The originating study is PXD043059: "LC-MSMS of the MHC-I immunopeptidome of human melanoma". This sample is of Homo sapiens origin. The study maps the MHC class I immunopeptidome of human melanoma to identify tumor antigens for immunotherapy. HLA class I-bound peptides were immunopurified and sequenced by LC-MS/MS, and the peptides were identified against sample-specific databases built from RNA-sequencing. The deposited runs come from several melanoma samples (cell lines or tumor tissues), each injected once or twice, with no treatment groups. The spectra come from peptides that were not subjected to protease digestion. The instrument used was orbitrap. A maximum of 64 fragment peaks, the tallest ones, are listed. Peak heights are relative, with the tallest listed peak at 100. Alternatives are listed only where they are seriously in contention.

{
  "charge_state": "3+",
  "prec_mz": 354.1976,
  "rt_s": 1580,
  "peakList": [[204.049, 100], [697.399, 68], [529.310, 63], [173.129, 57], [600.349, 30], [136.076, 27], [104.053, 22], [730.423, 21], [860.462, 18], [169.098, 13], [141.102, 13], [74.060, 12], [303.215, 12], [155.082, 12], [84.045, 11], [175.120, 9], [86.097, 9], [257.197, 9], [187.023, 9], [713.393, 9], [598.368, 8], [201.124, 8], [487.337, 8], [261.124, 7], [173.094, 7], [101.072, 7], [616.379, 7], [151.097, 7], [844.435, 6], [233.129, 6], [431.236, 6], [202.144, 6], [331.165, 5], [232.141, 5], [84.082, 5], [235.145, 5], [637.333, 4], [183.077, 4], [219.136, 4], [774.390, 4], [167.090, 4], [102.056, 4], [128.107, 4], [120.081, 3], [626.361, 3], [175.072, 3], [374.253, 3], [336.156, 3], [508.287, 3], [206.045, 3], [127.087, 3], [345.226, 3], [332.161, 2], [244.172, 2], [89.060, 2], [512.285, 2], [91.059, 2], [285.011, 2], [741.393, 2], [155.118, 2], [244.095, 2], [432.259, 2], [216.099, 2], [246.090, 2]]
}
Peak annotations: 175.120 = y(1) +R, 303.215 = y(2) +K, 432.259 = y(3) +E, 529.310 = y(4) +P, 600.349 = y(5) +A, 697.399 = y(6) +P, 860.462 = y(7) +Y, 201.124 = b(2) +TV, 512.285 = y(4)-NH3, 74.060 = a(1), 173.129 = a(2), 141.102 = int PA-CO, 169.098 = int PA, 233.129 = int YP-CO, 261.124 = int YP, 332.161 = int YPA, 84.045 = imm(E-H2O), 84.082 = imm(K-NH3), 102.056 = imm(E), 136.076 = imm(Y)
Ranking:
  TVYPAPEKR: confident
Modifications: none
Chemical formula: C48H77N13O14
Share of listed intensity explained: 52%
Backbone bonds with an ion: 7 of 8
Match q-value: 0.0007
Neutral mass: 1059.571 Da
Order not shown by the fragments: T1-V2